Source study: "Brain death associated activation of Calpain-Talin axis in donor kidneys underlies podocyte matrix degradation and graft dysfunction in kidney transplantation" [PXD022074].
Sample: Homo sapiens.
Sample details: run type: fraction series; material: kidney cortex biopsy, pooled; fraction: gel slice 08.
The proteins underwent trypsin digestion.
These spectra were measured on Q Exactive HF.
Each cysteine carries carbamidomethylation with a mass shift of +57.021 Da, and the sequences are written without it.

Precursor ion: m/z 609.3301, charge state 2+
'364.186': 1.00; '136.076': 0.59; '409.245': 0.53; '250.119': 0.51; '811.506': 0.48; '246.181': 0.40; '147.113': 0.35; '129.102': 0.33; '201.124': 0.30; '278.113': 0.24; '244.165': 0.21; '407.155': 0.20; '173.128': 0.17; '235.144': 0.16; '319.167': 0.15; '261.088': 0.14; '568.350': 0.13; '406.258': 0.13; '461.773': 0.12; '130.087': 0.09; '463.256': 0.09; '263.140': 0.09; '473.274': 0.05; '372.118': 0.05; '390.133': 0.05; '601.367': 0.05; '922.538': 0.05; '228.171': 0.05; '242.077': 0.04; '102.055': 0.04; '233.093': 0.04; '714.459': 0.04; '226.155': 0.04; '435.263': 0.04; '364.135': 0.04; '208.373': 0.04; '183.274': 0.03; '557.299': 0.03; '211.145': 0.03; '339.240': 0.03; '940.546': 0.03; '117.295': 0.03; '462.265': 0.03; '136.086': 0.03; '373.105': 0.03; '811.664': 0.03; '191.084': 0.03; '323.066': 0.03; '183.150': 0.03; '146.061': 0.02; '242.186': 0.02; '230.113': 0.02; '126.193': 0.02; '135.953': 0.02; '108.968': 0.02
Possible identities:
1) NYEPLKTQPK, probability 99%
Modified residues: none
Precursor error: +0.4 ppm
Explained intensity: 67%
Bonds covered: 7 of 9
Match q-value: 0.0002
Protein's organism: Homo sapiens
Measured neutral mass: 1216.646 Da
Residues whose order the peaks leave open: N1-Y2, T7-Q8
Fragment annotation: 147.11 [y1], 244.17 [y2], 473.27 [y4], 601.37 [y5], 714.46 [y6], 811.51 [y7], 406.26 [y7++], 940.55 [y8], 278.11 [b2], 407.16 [b3], 129.10 [y1-H2O], 130.09 [y1-NH3], 226.16 [y2-H2O], 922.54 [y8-H2O], 461.77 [y8-H2O++], 462.27 [y8-NH3++], 261.09 [b2-NH3], 390.13 [b3-NH3], 364.19 [b6-H2O++], 250.12 [a2], 183.15 [PL-CO internal], 211.15 [PL internal], 230.11 [TQ internal], 242.19 [LK internal], 339.24 [PLK internal], 568.35 [PLKTQ internal], 102.06 [immonium E], 136.08 [immonium Y]